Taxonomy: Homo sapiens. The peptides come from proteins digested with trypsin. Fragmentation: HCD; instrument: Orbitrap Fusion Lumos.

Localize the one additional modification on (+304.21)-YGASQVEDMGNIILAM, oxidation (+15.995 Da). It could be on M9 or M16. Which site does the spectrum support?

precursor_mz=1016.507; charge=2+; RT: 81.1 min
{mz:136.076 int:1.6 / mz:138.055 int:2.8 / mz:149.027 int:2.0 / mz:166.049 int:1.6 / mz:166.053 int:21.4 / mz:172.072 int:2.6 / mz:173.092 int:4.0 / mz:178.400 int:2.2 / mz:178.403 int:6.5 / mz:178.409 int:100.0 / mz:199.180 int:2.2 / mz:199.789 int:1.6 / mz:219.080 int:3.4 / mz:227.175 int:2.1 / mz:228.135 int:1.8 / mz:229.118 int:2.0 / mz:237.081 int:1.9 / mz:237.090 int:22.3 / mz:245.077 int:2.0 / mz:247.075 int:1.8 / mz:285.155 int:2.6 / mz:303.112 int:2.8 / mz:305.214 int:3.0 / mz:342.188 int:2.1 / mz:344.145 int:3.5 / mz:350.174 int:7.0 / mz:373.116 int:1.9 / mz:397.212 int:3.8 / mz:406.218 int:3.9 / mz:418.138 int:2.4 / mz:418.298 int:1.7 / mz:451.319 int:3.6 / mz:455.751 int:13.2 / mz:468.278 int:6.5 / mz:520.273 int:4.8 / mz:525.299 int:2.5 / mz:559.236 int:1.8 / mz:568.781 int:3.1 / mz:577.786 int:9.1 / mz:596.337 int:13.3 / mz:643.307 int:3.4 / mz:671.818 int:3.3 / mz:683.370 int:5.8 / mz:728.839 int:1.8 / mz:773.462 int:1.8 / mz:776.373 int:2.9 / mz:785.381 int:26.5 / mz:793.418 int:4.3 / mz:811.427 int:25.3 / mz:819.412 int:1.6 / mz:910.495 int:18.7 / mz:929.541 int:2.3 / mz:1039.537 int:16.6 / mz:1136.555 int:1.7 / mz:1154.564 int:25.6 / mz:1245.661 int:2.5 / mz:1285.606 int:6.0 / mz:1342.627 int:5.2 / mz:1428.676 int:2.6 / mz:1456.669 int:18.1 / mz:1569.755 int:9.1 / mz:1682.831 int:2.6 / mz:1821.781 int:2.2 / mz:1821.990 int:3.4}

Result: site M16, (+304.21)-YGASQVEDMGNIILAM(+15.99). The observation of y1 at 166.053, y2 at 237.090 and b11 at 1456.669 is consistent with M16 and inconsistent with M9.

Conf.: confident, 99%
Labelled peaks: 136.076 is Y immonium; 166.053 is y1; 172.072 is int. GN; 173.092 is y2-CH4SO; 199.180 is int. II-CO; 219.080 is y2-H2O; 227.175 is int. II; 228.135 is int. QV; 229.118 is int. VE; 237.090 is y2; 245.077 is int. ED; 247.075 is int. DM; 285.155 is int. GNI; 303.112 is int. MGN; 305.214 is tag ion; 344.145 is int. VED; 350.174 is y3; 418.138 is int. DMGN; 468.278 is b1; 525.299 is b2; 596.337 is b3; 683.370 is b4; 793.418 is b5-H2O; 811.427 is b5; 910.495 is b6; 1039.537 is b7; 1136.555 is b8-H2O; 1154.564 is b8; 1285.606 is b9; 1342.627 is b10; 1428.676 is a11; 1456.669 is b11; 1569.755 is b12; 1682.831 is b13